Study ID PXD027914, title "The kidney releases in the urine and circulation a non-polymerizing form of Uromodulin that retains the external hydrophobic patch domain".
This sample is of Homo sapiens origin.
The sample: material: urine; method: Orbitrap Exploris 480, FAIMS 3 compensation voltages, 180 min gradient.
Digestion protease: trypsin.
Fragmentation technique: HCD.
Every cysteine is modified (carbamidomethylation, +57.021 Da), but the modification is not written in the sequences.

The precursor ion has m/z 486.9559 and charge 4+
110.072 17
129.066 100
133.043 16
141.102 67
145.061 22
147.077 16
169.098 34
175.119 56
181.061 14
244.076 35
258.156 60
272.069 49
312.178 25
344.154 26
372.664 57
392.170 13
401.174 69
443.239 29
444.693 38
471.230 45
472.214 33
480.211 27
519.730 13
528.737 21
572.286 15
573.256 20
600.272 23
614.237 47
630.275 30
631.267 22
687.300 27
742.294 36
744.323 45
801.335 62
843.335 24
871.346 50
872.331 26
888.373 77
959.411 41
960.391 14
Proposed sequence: ECEGRQEPASGGGGTCHR
Match probability: 0.99
Other candidates: n/a
Elemental formula: C73H117N29O30S2
Theoretical neutral mass: 1943.7963 Da
Precursor error: -0.9 ppm
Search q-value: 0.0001
Protein match: Ephrin type-B receptor 6 (EPHB6, O15197)
Precursor neutral mass: 1943.794 Da
Marked peaks: 110.072 -> immonium H, 133.043 -> immonium C(cam), 141.102 -> internal PA-CO, 145.061 -> internal SG, 169.098 -> internal PA, 175.119 -> y1, 272.069 -> b2-H2O, 312.178 -> y2, 344.154 -> y6^2, 372.664 -> y7^2, 392.170 -> y8-H2O^2, 401.174 -> y8^2, 444.693 -> y9^2, 471.230 -> internal EGRQ, 472.214 -> y3, 480.211 -> y10^2, 519.730 -> y11-H2O^2, 528.737 -> y11^2, 573.256 -> y4, 614.237 -> b5-H2O, 630.275 -> y5, 687.300 -> y6, 742.294 -> b6-H2O, 744.323 -> y7, 801.335 -> y8, 871.346 -> b7-H2O, 872.331 -> b7-NH3, 888.373 -> y9, 959.411 -> y10